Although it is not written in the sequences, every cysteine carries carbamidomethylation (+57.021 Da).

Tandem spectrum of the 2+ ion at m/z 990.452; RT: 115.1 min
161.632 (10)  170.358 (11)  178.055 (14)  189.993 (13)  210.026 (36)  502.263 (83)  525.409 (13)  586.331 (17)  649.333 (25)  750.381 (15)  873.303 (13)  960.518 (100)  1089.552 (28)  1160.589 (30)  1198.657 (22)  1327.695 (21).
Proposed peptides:
#1 SSGDGTEWAEPITFPSGGGK (prob. 0.90)
Mods: none; Elemental formula: C86H126N22O32; Calculated monoisotopic mass: 1978.8908 Da; Intensity explained: 62%; Bonds covered: 6 of 19; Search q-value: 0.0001; Source protein: Isoform Alpha of Striatin-3 (STRN3, Q13033-2); Organism: Homo sapiens; Observed mass: 1978.889 Da; Order not shown by the fragments: S1-W8, P11-I12, P15-K20
Fragment ions: {"y6": 502.263, "y7": 649.333, "y8": 750.381, "y10": 960.518, "y11": 1089.552, "y12": 1160.589}

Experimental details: Sample: Homo sapiens. The digesting enzyme was trypsin. Peptide fragmentation: HCD.